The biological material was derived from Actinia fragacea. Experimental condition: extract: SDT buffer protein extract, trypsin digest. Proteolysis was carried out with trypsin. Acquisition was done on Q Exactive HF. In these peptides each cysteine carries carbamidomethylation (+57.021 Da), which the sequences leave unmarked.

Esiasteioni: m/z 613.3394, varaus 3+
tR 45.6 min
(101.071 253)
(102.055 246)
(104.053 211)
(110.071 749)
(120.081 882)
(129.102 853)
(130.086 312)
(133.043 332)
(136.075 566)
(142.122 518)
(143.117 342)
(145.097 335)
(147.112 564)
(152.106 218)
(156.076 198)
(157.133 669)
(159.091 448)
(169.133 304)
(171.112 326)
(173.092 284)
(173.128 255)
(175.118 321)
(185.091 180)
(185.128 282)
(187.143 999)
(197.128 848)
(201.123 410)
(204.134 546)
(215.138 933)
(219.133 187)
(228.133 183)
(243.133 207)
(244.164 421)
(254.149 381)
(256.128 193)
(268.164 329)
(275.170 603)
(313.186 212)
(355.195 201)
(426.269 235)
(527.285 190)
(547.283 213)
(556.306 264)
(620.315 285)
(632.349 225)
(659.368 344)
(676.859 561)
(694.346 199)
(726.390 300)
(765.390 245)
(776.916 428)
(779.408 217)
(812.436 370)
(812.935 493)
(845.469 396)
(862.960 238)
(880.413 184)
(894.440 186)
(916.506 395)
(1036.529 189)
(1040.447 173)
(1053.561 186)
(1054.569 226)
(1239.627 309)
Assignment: LTATVLGEHASVAALEAGK
Confidence in the match: firm, 99%
Mods: none
Chemical formula: C80H136N22O27
Mass error: +1.0 ppm
Share of listed intensity explained: 64%
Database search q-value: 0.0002
Interpreted peaks: [(102.06, "imm(E)"), (110.07, "imm(H)"), (129.10, "y1-H2O"), (130.09, "y1-NH3"), (143.12, "int(LG-CO)"), (145.10, "int(TA-CO)"), (147.11, "y1"), (157.13, "int(AL-CO)"), (171.11, "int(LG)"), (173.09, "int(TA)"), (173.13, "int(TV-CO)"), (185.13, "int(AL)"), (187.14, "a2"), (197.13, "b2-H2O"), (201.12, "int(TV)"), (204.13, "y2"), (215.14, "b2"), (243.13, "int(LE)"), (268.16, "b3-H2O"), (275.17, "y3"), (527.29, "y11²⁺"), (620.32, "y13²⁺"), (659.37, "y7"), (676.86, "y14²⁺"), (726.39, "y15²⁺"), (776.92, "y16²⁺"), (812.44, "y17²⁺"), (812.94, "y17²⁺ 13C"), (845.47, "y9"), (862.96, "y18²⁺"), (916.51, "y10"), (1036.53, "y11-NH3"), (1053.56, "y11"), (1054.57, "y11 13C"), (1239.63, "y13")]